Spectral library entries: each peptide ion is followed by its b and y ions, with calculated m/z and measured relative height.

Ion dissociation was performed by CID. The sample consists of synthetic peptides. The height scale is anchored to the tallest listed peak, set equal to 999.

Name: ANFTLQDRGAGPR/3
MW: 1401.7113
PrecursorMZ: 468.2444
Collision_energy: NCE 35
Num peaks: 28
136.589 2 y2(2+)
165.100 1 y3(2+)
175.119 10 y1
186.087 129 b2
200.619 4 y4(2+)
229.130 4 y5(2+)
272.172 5 y2
307.180 22 y6(2+)
329.193 18 y3
333.156 79 b3
364.694 76 y7(2+)
400.230 49 y4
428.723 205 y8(2+)
434.203 38 b4
457.252 311 y5
485.265 401 y9(2+)
502.251 9 b9(2+)
535.789 552 y10(2+)
547.287 16 b5
566.281 7 b11(2+)
609.323 999 y11(2+)
613.353 6 y6
614.807 8 b12(2+)
666.344 52 y12(2+)
675.346 13 b6
728.380 1 y7
790.373 18 b7
1003.496 1 b9

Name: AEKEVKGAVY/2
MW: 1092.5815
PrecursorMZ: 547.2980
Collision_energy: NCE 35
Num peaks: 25
182.081 287 y1
201.087 170 b2
269.155 9 y5(2+)
279.150 2 b5(2+)
281.150 255 y2
318.689 1 y6(2+)
329.182 129 b3
343.198 115 b6(2+)
352.187 10 y3
371.708 9 b7(2+)
407.227 85 b8(2+)
409.208 50 y4
456.761 999 b9(2+)
458.225 434 b4
511.779 173 y9(2+)
537.303 328 y5
557.293 907 b5
636.372 657 y6
685.388 356 b6
742.409 70 b7
765.414 897 y7
813.446 405 b8
893.509 363 y8
912.515 684 b9
1022.552 4 y9

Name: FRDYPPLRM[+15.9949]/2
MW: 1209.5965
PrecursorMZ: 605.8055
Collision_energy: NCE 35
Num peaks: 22
304.177 142 b2
315.176 7 y5(2+)
322.154 174 y2
340.164 45 b5(2+)
388.690 44 b6(2+)
396.707 3 y6(2+)
419.204 999 b3
435.238 13 y3
445.232 13 b7(2+)
454.221 4 y7(2+)
523.283 719 b8(2+)
532.271 728 y8(2+)
532.291 728 y4
582.267 315 b4
629.344 277 y5
679.320 54 b5
776.373 11 b6
792.407 655 y6
889.457 228 b7
907.434 198 y7
1045.558 30 b8
1063.535 13 y8

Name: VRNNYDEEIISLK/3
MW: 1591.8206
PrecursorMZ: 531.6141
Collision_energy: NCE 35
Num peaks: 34
174.118 2 y3(2+)
230.660 18 y4(2+)
256.177 35 b2
260.197 99 y2
287.202 108 y5(2+)
324.167 297 b5(2+)
347.229 660 y3
351.723 76 y6(2+)
370.220 36 b3
381.680 678 b6(2+)
416.245 201 y7(2+)
446.201 369 b7(2+)
460.313 999 y4
473.758 203 y8(2+)
484.263 180 b4
510.723 838 b8(2+)
555.290 77 y9(2+)
567.265 706 b9(2+)
573.397 609 y5
612.311 27 y10(2+)
623.807 316 b10(2+)
647.326 186 b5
667.323 117 b11(2+)
669.333 26 y11(2+)
702.440 484 y6
723.865 66 b12(2+)
747.383 26 y12(2+)
762.353 192 b6
831.482 498 y7
891.396 99 b7
946.509 419 y8
1020.438 155 b8
1109.573 2 y9
1133.522 68 b9

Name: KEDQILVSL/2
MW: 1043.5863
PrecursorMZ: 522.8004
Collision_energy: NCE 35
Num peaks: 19
219.134 518 y2
251.119 2 b4(2+)
258.145 2 b2
307.661 1 b5(2+)
318.202 110 y3
364.203 21 b6(2+)
373.172 11 b3
413.737 106 b7(2+)
431.286 109 y4
457.253 185 b8(2+)
501.230 45 b4
544.370 30 y5
614.314 141 b5
672.429 8 y6
727.398 228 b6
787.456 7 y7
826.467 999 b7
913.499 116 b8
916.499 1 y8

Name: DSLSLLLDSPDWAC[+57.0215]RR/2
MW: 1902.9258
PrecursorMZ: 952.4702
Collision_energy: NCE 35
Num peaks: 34
316.150 3 b3
331.220 9 y2
403.182 10 b4
491.251 5 y3
516.266 42 b5
524.243 999 y8(2+)
562.288 19 y4
581.757 32 y9(2+)
629.350 110 b6
638.299 12 y10(2+)
694.841 20 y11(2+)
742.435 98 b7
748.367 479 y5
751.383 39 y12(2+)
794.899 46 y13(2+)
851.441 38 y14(2+)
857.461 87 b8
863.394 37 y6
865.414 16 b15(2+)
894.957 933 y15(2+)
960.447 10 y7
1041.546 13 b10
1047.479 512 y8
1156.573 64 b11
1162.506 31 y9
1275.590 18 y10
1342.652 12 b12
1388.674 4 y11
1413.690 5 b13
1501.758 4 y12
1573.720 4 b14
1701.874 3 y14
1729.821 34 b15
1788.906 1 y15

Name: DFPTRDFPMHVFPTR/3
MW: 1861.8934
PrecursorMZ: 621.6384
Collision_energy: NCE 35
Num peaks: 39
175.119 13 y1
187.113 11 y3(2+)
263.103 16 b2
276.167 20 y2
309.156 4 b5(2+)
310.182 13 y5(2+)
360.155 37 b3
373.219 99 y3
378.711 180 y6(2+)
440.203 19 b7(2+)
444.231 34 y7(2+)
461.203 16 b4
488.730 66 b8(2+)
492.758 97 y8(2+)
520.288 421 y4
554.250 38 b9(2+)
566.292 999 y9(2+)
617.304 21 b5
619.356 1 y5
623.805 3 y10(2+)
672.314 248 b11(2+)
701.856 17 y11(2+)
732.331 411 b6
745.848 60 b12(2+)
752.380 60 y12(2+)
756.415 128 y6
794.374 34 b13(2+)
800.906 308 y13(2+)
844.898 13 b14(2+)
874.440 25 y14(2+)
879.400 84 b7
887.456 39 y7
976.452 1 b8
984.508 21 y8
1107.493 158 b9
1131.577 1 y9
1244.552 5 b10
1246.604 2 y10
1343.620 2 b11

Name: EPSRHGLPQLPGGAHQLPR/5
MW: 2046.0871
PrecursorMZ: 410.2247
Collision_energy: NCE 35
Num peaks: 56
175.119 3 y1
193.132 1 y3(2+)
203.103 1 b5(3+)
217.463 4 y5(3+)
222.110 1 b6(3+)
227.103 10 b2
235.622 2 b4(2+)
241.142 2 y6(3+)
257.161 3 y4(2+)
259.805 2 b7(3+)
260.149 2 y7(3+)
272.172 7 y2
279.156 2 y8(3+)
292.156 1 b8(3+)
304.151 1 b5(2+)
311.507 999 y9(3+)
314.135 4 b3
325.690 19 y5(2+)
332.662 1 b6(2+)
334.842 93 b9(3+)
349.202 10 y10(3+)
361.209 3 y6(2+)
372.537 212 b10(3+)
385.256 4 y3
389.204 19 b7(2+)
389.720 19 y7(2+)
391.888 20 y11(3+)
404.888 8 b11(3+)
418.230 52 y8(2+)
424.239 4 y12(3+)
437.730 19 b8(2+)
442.902 2 b13(3+)
461.933 2 y13(3+)
466.581 919 b14(3+)
466.757 919 y9(2+)
470.236 2 b4
480.941 4 y14(3+)
501.759 453 b9(2+)
512.267 4 b15(3+)
513.314 4 y4
523.299 17 y10(2+)
526.627 2 y15(3+)
554.953 2 b16(3+)
558.301 235 b10(2+)
592.648 13 b17(3+)
607.295 2 b5
635.339 2 b12(2+)
650.373 2 y5
663.849 2 b13(2+)
664.316 2 b6
699.368 1 b14(2+)
721.410 1 y6
767.897 1 b15(2+)
777.400 2 b7
778.432 1 y7
867.487 1 y16(2+)

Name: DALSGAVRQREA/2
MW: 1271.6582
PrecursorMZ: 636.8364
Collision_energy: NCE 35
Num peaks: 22
187.071 6 b2
219.098 1 y2
300.155 15 b3
385.711 3 b8(2+)
387.187 9 b4
444.209 30 b5
487.262 13 y9(2+)
503.257 46 y4
515.246 13 b6
579.323 999 y11(2+)
592.313 76 b11(2+)
614.314 9 b7
659.358 5 y5
758.427 4 y6
770.416 36 b8
829.464 3 y7
886.485 12 y8
898.474 13 b9
973.517 10 y9
1054.575 1 b10
1086.601 1 y10
1157.639 1 y11